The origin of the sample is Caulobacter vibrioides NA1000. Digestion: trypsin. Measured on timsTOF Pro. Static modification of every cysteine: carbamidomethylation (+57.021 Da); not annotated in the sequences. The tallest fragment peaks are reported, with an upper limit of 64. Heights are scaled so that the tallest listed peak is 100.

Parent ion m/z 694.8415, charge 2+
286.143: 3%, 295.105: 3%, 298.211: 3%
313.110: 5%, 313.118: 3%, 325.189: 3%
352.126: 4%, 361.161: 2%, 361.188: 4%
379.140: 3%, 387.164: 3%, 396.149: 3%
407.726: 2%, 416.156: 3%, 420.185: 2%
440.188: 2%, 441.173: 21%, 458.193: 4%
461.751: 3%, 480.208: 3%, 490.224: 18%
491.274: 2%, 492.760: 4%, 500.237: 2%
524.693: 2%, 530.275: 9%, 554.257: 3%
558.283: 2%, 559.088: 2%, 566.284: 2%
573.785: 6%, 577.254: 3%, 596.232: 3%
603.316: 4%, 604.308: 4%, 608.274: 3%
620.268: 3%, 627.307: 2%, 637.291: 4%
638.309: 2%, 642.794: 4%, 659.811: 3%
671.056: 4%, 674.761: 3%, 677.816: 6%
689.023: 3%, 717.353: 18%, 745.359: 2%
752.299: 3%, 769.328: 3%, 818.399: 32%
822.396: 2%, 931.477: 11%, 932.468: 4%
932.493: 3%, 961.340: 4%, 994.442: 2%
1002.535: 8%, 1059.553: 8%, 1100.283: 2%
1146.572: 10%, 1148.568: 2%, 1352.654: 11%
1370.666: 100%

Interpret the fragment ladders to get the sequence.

Converting the precursor at m/z 694.8415 (2+) to neutral mass gives 1387.668 Da.

We read the y series from the C-terminus, starting from water plus a proton (19.018):
y? 361.188: +342.170 = a gap that could be R + W
y? 490.224: +129.036 = E
y? 603.316: +113.092 = L/I
y? 717.353: +114.037 = N
y? 818.399: +101.046 = T
y? 931.477: +113.078 = L/I
y? 1059.553: +128.076 = a gap that could be K, or Q, or A + G
y? 1146.572: +87.019 = S
Whole peptide (MH+) minus the last y ion: 242.10 = a gap that could be N + Q

Starting from a proton (1.007), the b series reads from the N-terminus:
b? 387.164: +386.157 = an unresolved gap
b? 458.193: +71.029 = A

Given the precursor mass, the b ion at 387.164 and the y ion at 1059.553 break bonds that are 57.03 apart: G

That gives [242.10]SGALTNLE[342.170]; these steps do not settle the rest. Mass does not tell L from I, so L stands for either.

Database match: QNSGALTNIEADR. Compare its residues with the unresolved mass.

242.10: QN, 242.102 by calculation
342.170: ADR, 342.165 by calculation
Whole peptide: calculated 1387.669 Da, measured 1387.668.

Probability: 0.99
Assignments: {"b3-17": 313.11, "y3": 361.19, "b4": 387.16, "b5-18": 440.19, "b5-17": 441.17, "b5": 458.19, "y4": 490.22, "y9-18^2": 492.76, "y10^2": 530.28, "b6-17": 554.26, "y11^2": 573.79, "y5": 603.32, "y6": 717.35, "y7": 818.40, "y8": 931.48, "y9": 1002.54, "y10": 1059.55, "y11": 1146.57}